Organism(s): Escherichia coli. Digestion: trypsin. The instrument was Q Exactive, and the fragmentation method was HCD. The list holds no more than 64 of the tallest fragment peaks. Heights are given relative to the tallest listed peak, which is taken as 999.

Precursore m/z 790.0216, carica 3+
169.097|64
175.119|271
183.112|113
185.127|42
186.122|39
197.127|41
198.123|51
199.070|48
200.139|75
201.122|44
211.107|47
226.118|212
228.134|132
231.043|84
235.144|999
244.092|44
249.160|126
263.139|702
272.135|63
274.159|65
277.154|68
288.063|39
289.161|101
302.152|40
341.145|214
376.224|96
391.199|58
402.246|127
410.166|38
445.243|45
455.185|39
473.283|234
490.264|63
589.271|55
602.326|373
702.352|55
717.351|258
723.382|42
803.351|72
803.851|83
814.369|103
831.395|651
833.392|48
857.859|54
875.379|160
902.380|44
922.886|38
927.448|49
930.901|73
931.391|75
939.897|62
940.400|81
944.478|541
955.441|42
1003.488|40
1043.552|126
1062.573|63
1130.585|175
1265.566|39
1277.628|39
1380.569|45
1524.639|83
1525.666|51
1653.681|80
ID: VYLNPQDC(gsh)SVINDEALNR 85%
Mods: glutathionylation on C8
Calculated monoisotopic mass: 2367.0471 Da
Precursor mass error: -1.7 ppm
Intensity explained: 78%
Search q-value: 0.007
Protein match: Putative glucose-6-phosphate 1-epimerase (yeaD, P39173)
Species: Escherichia coli
Stretches of unproven order: V1-Y2, P5-Q6, D7-C8
Explained peaks:
175.12 → y1
185.13 → int. AL
198.12 → int. PQ-28
200.14 → int. LN-28
226.12 → int. PQ
228.13 → int. LN
235.14 → a2
244.09 → int. QD
249.16 → int. YL-28
263.14 → b2
272.14 → y2-17
277.15 → int. YL
289.16 → y2
341.15 → int. PQD
376.22 → b3
391.20 → int. YLN
402.25 → y3
455.19 → int. NPQD
473.28 → y4
490.26 → b4
602.33 → y5
717.35 → y6
814.37 → y7-17
831.40 → y7
927.45 → y8-17
930.90 → y14-18^2
931.39 → y14-17^2
939.90 → y14^2
940.40 → y14^2 iso1
944.48 → y8
1043.55 → y9
1130.59 → y10
1653.68 → y12